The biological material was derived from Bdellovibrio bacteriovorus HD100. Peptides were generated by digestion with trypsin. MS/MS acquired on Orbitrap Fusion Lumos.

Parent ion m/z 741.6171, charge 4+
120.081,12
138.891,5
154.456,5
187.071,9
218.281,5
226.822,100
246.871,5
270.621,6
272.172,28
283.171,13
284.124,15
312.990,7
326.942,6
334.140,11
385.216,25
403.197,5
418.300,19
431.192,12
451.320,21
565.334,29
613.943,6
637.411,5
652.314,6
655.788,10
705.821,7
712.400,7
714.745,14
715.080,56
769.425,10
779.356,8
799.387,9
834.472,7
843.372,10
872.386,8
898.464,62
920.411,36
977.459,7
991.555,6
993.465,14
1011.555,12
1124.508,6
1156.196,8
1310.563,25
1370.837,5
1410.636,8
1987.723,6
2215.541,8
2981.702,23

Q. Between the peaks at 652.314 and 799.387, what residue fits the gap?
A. The two peaks differ by 147.073; this matches phenylalanine (F), residue mass 147.068.

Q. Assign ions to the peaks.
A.
y2+ +PR 272.172
y5+ +NHE 652.314
y6+ +F 799.387
y8+ +GH 993.465
y9+ +M 1124.508
y11+ +GE 1310.563
y11++ 655.788
y14++ +EFV 843.372
y16++ +PG 920.411
y16+++ 613.943
b1+ +(+304.21)-I 418.300
b2+ +M(+15.99) 565.334
b3+ +F 712.400
b4+ +G 769.425
b5+ +E 898.464
b6+ +I 1011.555
b5-CH4SO+ 834.472
GE internal 187.071
PGE internal 284.124
FGE internal 334.140
PGEF internal 431.192
immonium F 120.081

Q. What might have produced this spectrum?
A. {"(+304.21)-IM(+15.99)FGEILPGEFVGEMGHFNHEPR": "high, 99%"}

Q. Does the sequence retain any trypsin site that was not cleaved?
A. Missed cleavages: none.

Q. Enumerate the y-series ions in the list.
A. y2, y5, y6, y8, y9, y11, y14 and y16.

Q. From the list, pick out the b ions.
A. b1, b2, b3, b4, b5 and b6.